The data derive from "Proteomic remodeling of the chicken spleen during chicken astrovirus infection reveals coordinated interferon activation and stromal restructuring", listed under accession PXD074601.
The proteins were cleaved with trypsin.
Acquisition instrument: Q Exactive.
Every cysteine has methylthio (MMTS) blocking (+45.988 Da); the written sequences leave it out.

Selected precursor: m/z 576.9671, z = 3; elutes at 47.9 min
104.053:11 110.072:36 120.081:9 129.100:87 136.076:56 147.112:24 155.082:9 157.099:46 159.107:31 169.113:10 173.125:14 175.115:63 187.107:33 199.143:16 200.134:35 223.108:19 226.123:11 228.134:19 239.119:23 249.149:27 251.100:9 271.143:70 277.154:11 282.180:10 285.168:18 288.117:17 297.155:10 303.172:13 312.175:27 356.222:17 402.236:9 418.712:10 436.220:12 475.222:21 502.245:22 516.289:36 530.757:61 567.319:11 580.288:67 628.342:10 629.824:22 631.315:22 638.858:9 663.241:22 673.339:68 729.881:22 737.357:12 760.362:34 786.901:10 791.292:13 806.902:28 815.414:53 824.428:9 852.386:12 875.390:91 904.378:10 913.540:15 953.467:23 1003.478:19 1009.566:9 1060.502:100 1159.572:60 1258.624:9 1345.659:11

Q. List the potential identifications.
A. VGNLSVVGKDEDNVQR, probability 99%

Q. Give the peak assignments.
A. 303.172 (y2); 516.289 (y4); 631.315 (y5); 760.362 (y6); 875.390 (y7); 1003.478 (y8); 502.245 (y8^2); 1060.502 (y9); 530.757 (y9^2); 1159.572 (y10); 580.288 (y10^2); 1258.624 (y11); 629.824 (y11^2); 1345.659 (y12); 673.339 (y12^2); 729.881 (y13^2); 786.901 (y14^2); 815.414 (y15^2); 157.099 (b2); 271.143 (b3); 285.168 (y2-H2O); 806.902 (y15-NH3^2); 129.100 (a2); 187.107 (internal-SV); 199.143 (internal-VV); 228.134 (internal-NL)